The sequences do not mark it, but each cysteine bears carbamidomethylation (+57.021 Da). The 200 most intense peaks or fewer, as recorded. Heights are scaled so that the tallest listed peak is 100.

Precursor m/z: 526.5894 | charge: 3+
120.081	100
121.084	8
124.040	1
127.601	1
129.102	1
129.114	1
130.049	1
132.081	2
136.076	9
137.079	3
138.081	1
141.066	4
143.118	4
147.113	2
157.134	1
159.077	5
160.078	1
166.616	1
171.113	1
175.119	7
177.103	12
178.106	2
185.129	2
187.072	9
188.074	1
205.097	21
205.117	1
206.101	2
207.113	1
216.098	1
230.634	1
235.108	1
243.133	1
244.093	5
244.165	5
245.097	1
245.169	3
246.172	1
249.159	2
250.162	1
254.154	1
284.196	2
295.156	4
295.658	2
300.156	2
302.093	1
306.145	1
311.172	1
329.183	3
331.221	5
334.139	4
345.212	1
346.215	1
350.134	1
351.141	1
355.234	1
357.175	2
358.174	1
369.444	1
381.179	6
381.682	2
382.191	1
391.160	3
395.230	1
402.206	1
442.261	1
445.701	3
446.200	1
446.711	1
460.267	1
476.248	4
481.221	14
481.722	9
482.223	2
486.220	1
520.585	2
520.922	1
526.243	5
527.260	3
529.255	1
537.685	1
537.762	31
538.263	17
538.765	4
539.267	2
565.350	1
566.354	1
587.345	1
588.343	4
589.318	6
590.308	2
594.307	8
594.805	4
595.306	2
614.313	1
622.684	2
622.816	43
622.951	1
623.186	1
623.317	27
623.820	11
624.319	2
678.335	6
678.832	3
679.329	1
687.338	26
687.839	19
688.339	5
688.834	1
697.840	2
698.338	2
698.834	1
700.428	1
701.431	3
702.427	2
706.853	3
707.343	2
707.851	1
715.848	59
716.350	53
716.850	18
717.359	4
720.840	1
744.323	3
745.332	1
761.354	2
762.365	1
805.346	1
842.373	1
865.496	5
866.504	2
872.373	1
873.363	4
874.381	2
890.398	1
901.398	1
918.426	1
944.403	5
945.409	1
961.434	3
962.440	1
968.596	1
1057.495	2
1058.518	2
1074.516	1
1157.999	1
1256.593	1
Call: FGEGILAEGDEERR (near certain, 99%)
Modified residues: none
Molecular formula: C66H104N20O25
Calculated monoisotopic mass: 1576.7481 Da
Precursor error: -1.1 ppm
Backbone bonds with an ion: 12 of 13
From protein: DNA, SC001 (AO090001000291, Q2UNN7)
Precursor neutral mass: 1576.746 Da
Residues whose order the peaks leave open: G9-D10
Peak assignments:
- 120.081: F immonium
- 715.848: y13++
- 716.350: y13++ isotope
- 622.816: y11++
- 537.762: y9++
- 623.317: y11++ isotope
- 687.338: y12++
- 205.097: b2
- 687.839: y12++ isotope
- 716.850: y13++ 2nd isotope
- 538.263: y9++ isotope
- 481.221: y8++
- 177.103: a2
- 623.820: y11++ 2nd isotope
- 481.722: y8++ isotope
- 594.307: y10++
- 121.084: F immonium isotope
- 175.119: y1
- 381.179: y6++
- 678.335: y12-H2O++
- 688.339: y12++ 2nd isotope
- 331.221: y2
- 244.093: int GEG
- 944.403: y8-NH3
- 538.765: y9++ 2nd isotope
- 295.156: y4++
- 594.805: y10++ isotope
- 717.359: y13++ 3rd isotope
- 143.118: int GI-CO
- 334.139: b3
- 873.363: y7-NH3
- 744.323: y6-NH3
- 391.160: b4
- 678.832: y12-H2O++ isotope
- 445.701: y7++
- 961.434: y8
- 1057.495: y9-NH3
- 381.682: y6++ isotope
- 707.343: y13-NH3++
- 482.223: y8++ 2nd isotope
- 206.101: b2 isotope
- 761.354: y6
- 300.156: int EGI
- 595.306: y10++ 2nd isotope
- 520.585: precursor-H2O+++
- 357.175: int GEGI
- 185.129: int LA
- 295.658: y4++ isotope
- 624.319: y11++ 3rd isotope
- 539.267: y9++ 3rd isotope
- 284.196: int GIL
- 178.106: a2 isotope
- 1074.516: y9
- 745.332: y6-NH3 isotope
- 945.409: y8-NH3 isotope
- 529.255: y9-NH3++
- 679.329: y12-H2O++ 2nd isotope
- 171.113: int GI
- 306.145: a3
- 962.440: y8 isotope
- 890.398: y7
- 157.134: int LA-CO
- 446.200: y7++ isotope
- 707.851: y13-NH3++ isotope
- 520.922: precursor-H2O+++ isotope
- 460.267: y3
- 245.097: int GEG isotope
- 230.634: y3++
- 355.234: int GILA
- 129.114: R immonium
Probable second peptide in the scan: GEYLEITPK, 2+, precursor 525.28. Ions: y1 147.113, b2 187.072, y2 244.165, y3 345.212, b3 350.134, y5 587.345, y6 700.428

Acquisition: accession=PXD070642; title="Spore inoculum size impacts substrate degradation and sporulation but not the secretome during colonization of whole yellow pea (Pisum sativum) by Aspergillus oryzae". The study covers Lathyrus oleraceus and Aspergillus oryzae RIB40. Experimental condition: material: aqueous extract of colonized pea; time: 7 days; medium: whole yellow pea (solid-state fermentation). Proteolytic enzyme: trypsin. MS used: Orbitrap Exploris 480.